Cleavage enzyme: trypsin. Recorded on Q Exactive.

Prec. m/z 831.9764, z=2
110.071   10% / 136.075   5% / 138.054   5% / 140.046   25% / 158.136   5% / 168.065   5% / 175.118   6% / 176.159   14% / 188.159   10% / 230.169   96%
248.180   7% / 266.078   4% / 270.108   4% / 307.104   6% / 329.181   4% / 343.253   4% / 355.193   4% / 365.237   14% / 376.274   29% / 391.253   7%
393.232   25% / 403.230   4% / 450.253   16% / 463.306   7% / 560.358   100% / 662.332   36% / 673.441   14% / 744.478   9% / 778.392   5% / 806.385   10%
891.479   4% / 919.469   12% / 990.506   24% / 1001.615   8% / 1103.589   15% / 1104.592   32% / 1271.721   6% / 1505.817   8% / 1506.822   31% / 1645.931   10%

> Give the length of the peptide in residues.
Residues: 12.

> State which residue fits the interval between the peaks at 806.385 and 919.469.
The observed gap, 113.084, agrees with the residue mass of leucine or isoleucine (L/I), 113.084.

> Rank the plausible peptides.
(tmt)-YGPDGSIAIPSK(tmt) (0.99)

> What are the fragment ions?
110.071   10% unknown / 136.075   5% Imm-Y / 138.054   5% unknown / 140.046   25% unknown / 158.136   5% unknown / 168.065   5% unknown / 175.118   6% unknown / 176.159   14% unknown / 188.159   10% unknown / 230.169   96% tag ion
248.180   7% unknown / 266.078   4% unknown / 270.108   4% internal GPD / 307.104   6% unknown / 329.181   4% internal GSIA / 343.253   4% unknown / 355.193   4% unknown / 365.237   14% a1+ / 376.274   29% y1+ / 391.253   7% unknown
393.232   25% b1+ / 403.230   4% unknown / 450.253   16% b2+ / 463.306   7% y2+ / 560.358   100% y3+ / 662.332   36% b4+ / 673.441   14% y4+ / 744.478   9% y5+ / 778.392   5% a6+ / 806.385   10% b6+
891.479   4% a7+ / 919.469   12% b7+ / 990.506   24% b8+ / 1001.615   8% y8+ / 1103.589   15% b9+ / 1104.592   32% unknown / 1271.721   6% unknown / 1505.817   8% unknown / 1506.822   31% unknown / 1645.931   10% unknown

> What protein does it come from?
Succinyl-CoA:3-ketoacid-coenzyme A transferase (NEMVEDRAFT_v1g180278, A7RNT1), residues 174 to 185.

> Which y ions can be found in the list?
y1, y2, y3, y4, y5 and y8.

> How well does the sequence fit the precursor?
Calculated m/z: 831.9770; error: -0.7 ppm.

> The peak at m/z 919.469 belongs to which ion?
The identity of the m/z 919.469 peak is b7+: the first 7 residues (YGPDGSI), charge 1+.